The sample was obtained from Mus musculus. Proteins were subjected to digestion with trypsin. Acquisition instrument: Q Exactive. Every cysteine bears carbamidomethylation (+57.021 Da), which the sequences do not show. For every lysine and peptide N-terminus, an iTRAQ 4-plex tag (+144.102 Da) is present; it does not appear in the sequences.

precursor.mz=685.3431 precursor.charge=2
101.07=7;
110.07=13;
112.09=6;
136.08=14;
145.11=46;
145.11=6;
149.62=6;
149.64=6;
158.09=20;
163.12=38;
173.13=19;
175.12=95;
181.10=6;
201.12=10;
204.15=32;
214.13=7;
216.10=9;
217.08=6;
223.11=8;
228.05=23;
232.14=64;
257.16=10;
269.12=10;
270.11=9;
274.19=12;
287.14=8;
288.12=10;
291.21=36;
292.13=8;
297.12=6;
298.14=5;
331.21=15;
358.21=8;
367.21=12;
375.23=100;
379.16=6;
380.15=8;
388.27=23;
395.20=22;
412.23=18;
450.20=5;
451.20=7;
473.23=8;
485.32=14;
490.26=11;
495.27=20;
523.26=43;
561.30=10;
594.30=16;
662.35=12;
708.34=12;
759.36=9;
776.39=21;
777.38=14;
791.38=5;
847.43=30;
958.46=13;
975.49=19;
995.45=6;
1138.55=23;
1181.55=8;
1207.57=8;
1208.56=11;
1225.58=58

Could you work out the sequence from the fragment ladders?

Precursor m/z = 685.3431, charge = 2+, neutral mass = 1368.672 Da.

Stepping through the y ions from the C-terminus, beginning from water plus a proton (19.018):
y1 175.12: +156.10 = R
y2 274.19: +99.07 = V
y3 375.23: +101.04 = T
y4 490.26: +115.03 = D
y5 561.30: +71.04 = A
y6 662.35: +101.05 = T
y7 776.39: +114.04 = N
y8 847.43: +71.04 = A
y9 975.49: +128.06 = Q
y10 1138.55: +163.06 = Y
Spacing between the final y ion and MH+: 231.13 = S with the terminal +144.10

b series | from N-terminus | start H+ (1.007):
b1 232.14: +231.13 = S with the terminal +144.10
b2 395.20: +163.06 = Y
b3 523.26: +128.06 = Q
b4 594.30: +71.04 = A
b5 708.34: +114.04 = N
b? 995.45: +287.11 = possibly T + W
From the last b ion up to MH+ less water: 356.22 = a gap that this step does not resolve

The matching peptide is SYQANTADTVR; 1368.676 Da is its calculated mass.

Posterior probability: 0.99
Peak identities:
ion	m/z
y1+	175.12
y2+	274.19
y3+	375.23
y4+	490.26
y5+	561.30
y6+	662.35
y7+	776.39
y8+	847.43
y9+	975.49
y10+	1138.55
b1+	232.14
b2+	395.20
b3+	523.26
b4+	594.30
b5+	708.34
b8+	995.45
y1-NH3+	158.09
y2-NH3+	257.16
y3-NH3+	358.21
y4-NH3+	473.23
y7-NH3+	759.36
y9-NH3+	958.46
b6-H2O+	791.38
a1+	204.15
a2+	367.21
a3+	495.27
internal TV-CO	173.13
internal TV	201.12
internal NT	216.10
internal DT	217.08
internal ANT-H2O	269.12
internal TAD-H2O	270.11
internal ANT	287.14
internal TAD	288.12
internal YQ	292.13
imm Q	101.07
imm R-NH3	112.09
imm Y	136.08
cleaved tag	145.11